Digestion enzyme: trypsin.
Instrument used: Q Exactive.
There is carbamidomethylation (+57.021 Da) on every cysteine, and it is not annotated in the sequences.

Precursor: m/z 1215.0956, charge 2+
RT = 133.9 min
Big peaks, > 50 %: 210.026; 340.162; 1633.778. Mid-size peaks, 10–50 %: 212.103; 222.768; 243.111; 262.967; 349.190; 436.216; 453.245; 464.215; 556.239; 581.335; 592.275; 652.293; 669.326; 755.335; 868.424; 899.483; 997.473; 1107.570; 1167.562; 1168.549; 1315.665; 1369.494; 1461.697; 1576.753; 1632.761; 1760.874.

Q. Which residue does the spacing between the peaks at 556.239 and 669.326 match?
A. For a gap of 113.087, the match is leucine or isoleucine (L/I), with residue mass 113.084.

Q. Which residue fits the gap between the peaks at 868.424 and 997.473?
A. Peak-to-peak difference 129.049; matches glutamate (E), residue mass 129.043.

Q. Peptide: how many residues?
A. Number of residues: 21.

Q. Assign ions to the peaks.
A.
m/z 349.190: y3
m/z 464.215: y4
m/z 592.275: y5
m/z 755.335: y6
m/z 868.424: y7
m/z 997.473: y8
m/z 1167.562: y10
m/z 1461.697: y12
m/z 1632.761: y14
m/z 1760.874: y15
m/z 556.239: b5
m/z 669.326: b6
m/z 652.293: b6-NH3
m/z 212.103: int PN
m/z 340.162: int PNQ
m/z 453.245: int PNQI
m/z 1633.778: y14 iso1

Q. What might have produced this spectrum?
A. TDPNQIKGNFFGLELYQDAMK (0.99)

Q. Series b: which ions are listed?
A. b5 and b6.

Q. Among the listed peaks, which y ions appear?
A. y3, y4, y5, y6, y7, y8, y10, y12, y14 and y15.

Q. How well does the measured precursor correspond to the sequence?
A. Referenced to the computed m/z of 1215.0939, the error is +1.4 ppm.

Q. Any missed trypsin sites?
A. Uncut after K7; total 1.